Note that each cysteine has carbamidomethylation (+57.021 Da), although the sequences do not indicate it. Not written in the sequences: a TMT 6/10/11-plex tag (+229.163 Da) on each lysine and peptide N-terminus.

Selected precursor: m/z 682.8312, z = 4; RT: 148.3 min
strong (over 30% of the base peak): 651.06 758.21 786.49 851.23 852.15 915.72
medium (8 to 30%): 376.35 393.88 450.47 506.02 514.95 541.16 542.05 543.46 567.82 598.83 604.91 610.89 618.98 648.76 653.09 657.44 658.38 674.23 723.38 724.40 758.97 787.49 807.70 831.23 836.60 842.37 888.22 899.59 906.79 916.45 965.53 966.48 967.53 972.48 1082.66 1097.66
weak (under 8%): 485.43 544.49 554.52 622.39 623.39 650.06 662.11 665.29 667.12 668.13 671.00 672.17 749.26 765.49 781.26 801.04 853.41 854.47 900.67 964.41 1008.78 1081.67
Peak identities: 842.37 y7 | 554.52 y9 2+ +HQ | 618.98 y10 2+ +E | 758.21 y12 2+ +YD | 807.70 y13 2+ +V | 851.23 y14 2+ +S | 567.82 y14 3+ | 915.72 y15 2+ +E | 543.46 b3 +SLL | 657.44 b4 +N | 786.49 b5 +E | 899.59 b6 +I | 1008.78 b15 2+ | 1097.66 b8-H2O | 544.49 b3 isotope | 658.38 b4 isotope | 787.49 b5 isotope | 900.67 b6 isotope
Candidates, best first:
1. SLLNEIESVYDEHQEQHSEGR (prob. 99%)
Monoisotopic mass: 2727.2939 Da; Error: +0.7 ppm; Matched intensity: 45%; Bonds covered: 11 of 20; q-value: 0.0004; Protein match: Paired amphipathic helix protein Sin3b (SIN3B, O75182); Location: 623-643; Taxon: Homo sapiens; Observed mass: 2727.296 Da

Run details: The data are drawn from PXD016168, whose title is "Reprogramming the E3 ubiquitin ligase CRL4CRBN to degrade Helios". The sample was obtained from Homo sapiens. The sample: run type: fraction series; strain: Jurkat; material: cells; health: T-cell acute lymphoblastic leukemia cell line; time: 4 hours; tmt channels: vehicle (DMSO) x3, ALV1 1 µM, ALV2 1 µM; fraction: 24. The proteins underwent trypsin digestion. Data were collected with CID fragmentation on Orbitrap Fusion Lumos. Low-resolution MS/MS; allow 0.5 m/z on fragment masses.